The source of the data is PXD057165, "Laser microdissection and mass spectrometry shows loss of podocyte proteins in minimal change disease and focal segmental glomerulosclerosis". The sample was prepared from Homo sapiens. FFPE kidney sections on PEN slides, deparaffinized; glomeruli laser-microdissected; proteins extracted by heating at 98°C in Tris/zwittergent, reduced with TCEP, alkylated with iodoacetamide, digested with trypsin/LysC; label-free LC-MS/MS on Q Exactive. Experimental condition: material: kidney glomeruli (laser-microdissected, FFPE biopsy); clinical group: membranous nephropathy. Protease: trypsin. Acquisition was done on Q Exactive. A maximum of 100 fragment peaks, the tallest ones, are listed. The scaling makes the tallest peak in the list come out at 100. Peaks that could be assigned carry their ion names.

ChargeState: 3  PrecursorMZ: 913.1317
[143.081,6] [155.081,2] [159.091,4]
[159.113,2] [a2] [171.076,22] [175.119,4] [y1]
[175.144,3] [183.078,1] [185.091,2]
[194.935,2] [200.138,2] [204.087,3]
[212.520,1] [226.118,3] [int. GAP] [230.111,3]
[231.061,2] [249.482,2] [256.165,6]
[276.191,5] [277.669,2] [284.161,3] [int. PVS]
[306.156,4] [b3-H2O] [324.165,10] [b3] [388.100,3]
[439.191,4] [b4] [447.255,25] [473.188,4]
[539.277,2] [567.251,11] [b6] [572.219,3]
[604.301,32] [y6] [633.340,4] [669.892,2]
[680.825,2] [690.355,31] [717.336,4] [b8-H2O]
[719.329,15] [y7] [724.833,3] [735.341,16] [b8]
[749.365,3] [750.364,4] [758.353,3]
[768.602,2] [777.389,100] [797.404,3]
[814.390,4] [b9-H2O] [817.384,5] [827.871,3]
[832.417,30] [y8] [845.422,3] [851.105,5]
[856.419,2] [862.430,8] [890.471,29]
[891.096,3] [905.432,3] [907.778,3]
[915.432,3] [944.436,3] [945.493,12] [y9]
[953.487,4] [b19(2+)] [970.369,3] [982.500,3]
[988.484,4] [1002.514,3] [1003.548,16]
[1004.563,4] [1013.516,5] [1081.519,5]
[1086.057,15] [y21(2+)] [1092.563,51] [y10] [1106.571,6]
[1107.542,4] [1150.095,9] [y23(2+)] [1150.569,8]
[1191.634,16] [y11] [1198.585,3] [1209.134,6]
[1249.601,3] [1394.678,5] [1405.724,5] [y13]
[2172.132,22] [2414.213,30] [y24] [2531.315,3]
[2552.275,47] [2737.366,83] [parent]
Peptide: SVHN(+0.98)GAPAPVSGEKDVVFLLDGSEGVR - 0.90
Modifications: deamidation on N4
Mass error: +0.5 ppm
Matched intensity: 43%
Bonds covered: 12 of 26
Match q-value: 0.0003
Organism: Homo sapiens
Precursor neutral mass: 2736.373 Da